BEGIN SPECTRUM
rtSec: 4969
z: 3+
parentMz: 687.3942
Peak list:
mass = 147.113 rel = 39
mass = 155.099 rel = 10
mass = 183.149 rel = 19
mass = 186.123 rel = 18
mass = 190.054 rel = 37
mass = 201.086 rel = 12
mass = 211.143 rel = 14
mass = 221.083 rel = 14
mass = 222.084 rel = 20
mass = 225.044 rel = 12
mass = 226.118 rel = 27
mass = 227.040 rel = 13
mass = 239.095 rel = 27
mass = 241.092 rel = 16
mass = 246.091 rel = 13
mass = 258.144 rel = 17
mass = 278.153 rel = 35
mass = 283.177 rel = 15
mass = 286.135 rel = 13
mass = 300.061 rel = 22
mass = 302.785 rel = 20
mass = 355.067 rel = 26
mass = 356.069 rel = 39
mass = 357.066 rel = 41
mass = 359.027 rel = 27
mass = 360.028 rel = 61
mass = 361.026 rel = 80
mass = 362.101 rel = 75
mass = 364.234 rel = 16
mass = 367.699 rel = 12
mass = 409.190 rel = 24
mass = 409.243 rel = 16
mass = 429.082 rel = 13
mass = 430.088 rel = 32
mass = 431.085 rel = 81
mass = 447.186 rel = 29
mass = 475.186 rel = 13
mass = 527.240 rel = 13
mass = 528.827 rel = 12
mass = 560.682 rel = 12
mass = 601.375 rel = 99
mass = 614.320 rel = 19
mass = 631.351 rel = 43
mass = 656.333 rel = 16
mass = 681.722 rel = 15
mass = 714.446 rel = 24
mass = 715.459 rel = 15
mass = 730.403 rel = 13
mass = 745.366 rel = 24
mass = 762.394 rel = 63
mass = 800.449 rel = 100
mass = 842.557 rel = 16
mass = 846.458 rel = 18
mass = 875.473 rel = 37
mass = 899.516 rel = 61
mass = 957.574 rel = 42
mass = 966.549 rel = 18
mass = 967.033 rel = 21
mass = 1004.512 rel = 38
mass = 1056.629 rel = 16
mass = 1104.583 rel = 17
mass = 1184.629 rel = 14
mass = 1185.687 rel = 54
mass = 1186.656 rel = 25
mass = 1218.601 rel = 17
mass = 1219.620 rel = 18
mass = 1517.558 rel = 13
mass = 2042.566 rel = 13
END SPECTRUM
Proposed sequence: KGLAFNMIEVDKLPLLMK, probability 0.99
Molecular formula: C95H162N22O24S2; Calculated mass: 2059.1574 Da; Error: +1.6 ppm; Intensity explained: 34%; Neutral mass: 2059.161 Da; Order taken from the database: L3-N6, P14-L16
Peak identities: [(147.113, "y1"), (278.153, "y2"), (601.375, "y5"), (714.446, "y6"), (842.557, "y7"), (957.574, "y8"), (1056.629, "y9"), (528.827, "y9^2"), (1185.687, "y10"), (966.549, "y17^2"), (186.123, "b2"), (631.351, "b6"), (762.394, "b7"), (875.473, "b8"), (1004.512, "b9"), (1218.601, "b11"), (730.403, "b13^2"), (614.320, "b6-NH3"), (745.366, "b7-NH3"), (681.722, "prec-NH3^3")]

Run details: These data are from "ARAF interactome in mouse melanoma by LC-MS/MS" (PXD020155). The sample was sourced from Mus musculus. Sample conditions: strain: NRAS-mutated mouse melanoma cells; material: cultured melanoma cells; medium: HAM F-12 with 10% fetal bovine serum; extract: anti-ARAF immunoprecipitation, on-bead tryptic digest. Digestion of the proteins employed trypsin. Acquisition: HCD on Q Exactive HF-X.